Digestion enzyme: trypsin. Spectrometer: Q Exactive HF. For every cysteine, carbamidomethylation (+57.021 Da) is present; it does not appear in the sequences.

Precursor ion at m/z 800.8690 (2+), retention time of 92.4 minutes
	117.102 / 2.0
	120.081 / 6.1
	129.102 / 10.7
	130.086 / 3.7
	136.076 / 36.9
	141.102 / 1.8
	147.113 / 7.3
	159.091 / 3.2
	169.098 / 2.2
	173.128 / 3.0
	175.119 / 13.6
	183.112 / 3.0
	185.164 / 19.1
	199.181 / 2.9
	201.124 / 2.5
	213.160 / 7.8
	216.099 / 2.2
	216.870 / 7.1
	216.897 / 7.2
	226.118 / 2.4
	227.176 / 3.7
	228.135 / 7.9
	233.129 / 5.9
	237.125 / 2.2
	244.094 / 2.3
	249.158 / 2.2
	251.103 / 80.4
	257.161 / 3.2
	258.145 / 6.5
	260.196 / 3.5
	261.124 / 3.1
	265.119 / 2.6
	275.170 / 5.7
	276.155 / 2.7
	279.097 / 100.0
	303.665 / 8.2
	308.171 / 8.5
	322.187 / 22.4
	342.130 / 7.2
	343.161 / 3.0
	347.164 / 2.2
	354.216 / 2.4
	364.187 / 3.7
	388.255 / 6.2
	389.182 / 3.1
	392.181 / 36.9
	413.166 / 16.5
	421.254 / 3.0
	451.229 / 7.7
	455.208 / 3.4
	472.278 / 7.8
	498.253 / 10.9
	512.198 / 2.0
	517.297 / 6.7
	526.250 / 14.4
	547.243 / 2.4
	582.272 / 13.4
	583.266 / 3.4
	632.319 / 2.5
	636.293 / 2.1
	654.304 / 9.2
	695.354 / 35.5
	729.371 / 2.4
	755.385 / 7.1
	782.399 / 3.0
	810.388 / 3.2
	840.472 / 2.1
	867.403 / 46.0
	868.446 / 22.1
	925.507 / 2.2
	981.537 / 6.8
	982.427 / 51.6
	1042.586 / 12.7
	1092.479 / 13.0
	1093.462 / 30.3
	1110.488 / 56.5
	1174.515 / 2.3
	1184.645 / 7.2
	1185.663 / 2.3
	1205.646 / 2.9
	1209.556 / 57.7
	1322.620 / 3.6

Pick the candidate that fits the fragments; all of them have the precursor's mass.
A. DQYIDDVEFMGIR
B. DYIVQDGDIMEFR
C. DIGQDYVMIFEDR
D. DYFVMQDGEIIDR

DYIVQDGDIMEFR, listed as B.

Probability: 0.99
Assigned peaks:
279.10	b2
251.10	a2
1209.56	y10
1110.49	y9
982.43	y8
867.40	y7
136.08	immonium Y
392.18	b3
695.35	y5
1093.46	y9-NH3
322.19	y2
185.16	internal-IV-CO
175.12	y1
582.27	y4
1092.48	y9-H2O
228.14	internal-VQ
213.16	internal-IV
451.23	y3
120.08	immonium F
364.19	a3
810.39	y6
343.16	internal-VQD
244.09	internal-QD
216.10	internal-QD-CO